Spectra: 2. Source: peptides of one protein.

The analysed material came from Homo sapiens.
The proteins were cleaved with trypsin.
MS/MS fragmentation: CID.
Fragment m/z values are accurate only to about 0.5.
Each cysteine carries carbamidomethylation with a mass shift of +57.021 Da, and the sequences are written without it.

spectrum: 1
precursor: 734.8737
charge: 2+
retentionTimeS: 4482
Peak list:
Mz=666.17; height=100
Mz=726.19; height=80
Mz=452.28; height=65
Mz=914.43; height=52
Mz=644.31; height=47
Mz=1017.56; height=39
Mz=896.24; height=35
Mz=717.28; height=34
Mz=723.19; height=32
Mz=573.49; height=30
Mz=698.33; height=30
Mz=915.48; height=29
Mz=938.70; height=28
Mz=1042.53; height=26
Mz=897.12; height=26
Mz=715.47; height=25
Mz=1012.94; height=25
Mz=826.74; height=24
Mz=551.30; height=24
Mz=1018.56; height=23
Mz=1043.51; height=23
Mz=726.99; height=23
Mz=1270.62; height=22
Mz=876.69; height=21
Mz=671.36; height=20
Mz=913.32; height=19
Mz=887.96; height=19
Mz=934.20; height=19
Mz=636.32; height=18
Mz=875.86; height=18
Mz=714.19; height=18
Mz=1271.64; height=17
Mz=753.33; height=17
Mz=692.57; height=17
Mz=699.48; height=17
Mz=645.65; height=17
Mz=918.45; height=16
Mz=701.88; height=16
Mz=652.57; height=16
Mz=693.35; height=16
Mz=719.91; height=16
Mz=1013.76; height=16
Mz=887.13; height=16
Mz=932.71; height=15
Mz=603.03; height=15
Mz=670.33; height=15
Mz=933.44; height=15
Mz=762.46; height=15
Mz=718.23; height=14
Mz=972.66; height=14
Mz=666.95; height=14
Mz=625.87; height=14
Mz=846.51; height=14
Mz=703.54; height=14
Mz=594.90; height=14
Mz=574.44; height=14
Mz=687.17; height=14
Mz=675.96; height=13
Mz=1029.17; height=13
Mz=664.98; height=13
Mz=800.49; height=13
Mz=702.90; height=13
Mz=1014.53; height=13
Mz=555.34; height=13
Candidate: VVDLQDTFVSAM[+15.9949]K [high, 99%]
Fragment ions:
ion	m/z
y4	452.28
y5 +V	551.30
y6 +F	698.33
y8 +DT	914.43
y9 +Q	1042.53
y11 +DL	1270.62
b5	555.34
b6 +D	670.33
b8 +TF	918.45
b9 +V	1017.56
b7-H2O	753.33
precursor-H2O++	726.19
y6 iso1	699.48
y8 iso1	915.48
b9 iso1	1018.56
y11 iso1	1271.64

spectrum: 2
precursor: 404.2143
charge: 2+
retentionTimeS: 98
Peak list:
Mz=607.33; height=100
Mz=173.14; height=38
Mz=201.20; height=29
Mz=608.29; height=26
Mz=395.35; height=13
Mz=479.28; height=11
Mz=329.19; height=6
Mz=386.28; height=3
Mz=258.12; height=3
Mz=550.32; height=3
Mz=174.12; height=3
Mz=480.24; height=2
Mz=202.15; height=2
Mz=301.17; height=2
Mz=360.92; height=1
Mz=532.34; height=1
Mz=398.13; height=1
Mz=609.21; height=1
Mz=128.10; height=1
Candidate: SLGAGSSTK [high, 99%]
Fragment ions:
ion	m/z
y5	479.28
y6 +A	550.32
y7 +G	607.33
b2 +SL	201.20
b3 +G	258.12
b4 +A	329.19
b5 +G	386.28
a2	173.14
precursor-H2O++	395.35
y5 iso1	480.24
y7 iso1	608.29

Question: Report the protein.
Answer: Plasma serine protease inhibitor (SERPINA5, P05154).

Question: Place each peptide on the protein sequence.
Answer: SLGAGSSTK (80-88), VVDLQDTFVSAMK (138-150).

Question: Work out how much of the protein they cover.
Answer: A total of 22 of 406 residues (5%).